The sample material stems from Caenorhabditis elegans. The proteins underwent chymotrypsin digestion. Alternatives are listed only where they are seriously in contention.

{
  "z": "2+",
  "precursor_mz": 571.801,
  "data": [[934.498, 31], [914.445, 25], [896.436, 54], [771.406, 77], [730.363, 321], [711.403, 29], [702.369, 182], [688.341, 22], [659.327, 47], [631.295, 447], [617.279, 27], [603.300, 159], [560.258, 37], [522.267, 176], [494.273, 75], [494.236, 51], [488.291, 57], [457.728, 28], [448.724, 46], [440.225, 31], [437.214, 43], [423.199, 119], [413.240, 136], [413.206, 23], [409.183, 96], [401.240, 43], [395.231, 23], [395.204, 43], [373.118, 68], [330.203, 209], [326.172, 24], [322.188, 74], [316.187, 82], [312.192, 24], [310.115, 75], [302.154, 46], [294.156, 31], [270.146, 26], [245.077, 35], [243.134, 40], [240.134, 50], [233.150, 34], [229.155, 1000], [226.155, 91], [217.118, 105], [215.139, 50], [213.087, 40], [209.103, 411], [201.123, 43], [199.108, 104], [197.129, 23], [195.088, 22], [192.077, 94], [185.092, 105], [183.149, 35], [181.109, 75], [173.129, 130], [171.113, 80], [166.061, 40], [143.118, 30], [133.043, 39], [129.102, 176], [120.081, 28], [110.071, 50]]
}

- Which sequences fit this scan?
  AHIDGHVPSPL 0.99

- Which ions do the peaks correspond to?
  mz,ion
110.071,H immonium
181.109,a2
185.092,int. PS
195.088,int. GH
197.129,int. VP
209.103,b2
229.155,y2
294.156,int. GHV
310.115,int. DGH
316.187,y3
322.188,b3
395.231,y4-H2O
409.183,int. DGHV
413.240,y4
423.199,int. HIDG
437.214,b4
448.724,b9-H2O^2+
457.728,b9^2+
494.236,b5
603.300,a6
631.295,b6
702.369,a7
730.363,b7
896.436,b9-H2O
914.445,b9
934.498,y9

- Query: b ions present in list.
  b2, b3, b4, b5, b6, b7 and b9.

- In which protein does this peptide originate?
  Short/branched chain specific acyl-CoA dehydrogenase, mitochondrial (acdh-3, O44549), residues 27 to 37.

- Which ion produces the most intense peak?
  The peak at m/z 229.155 is assigned to y2, which represents the last 2 residues (PL), charge 1+.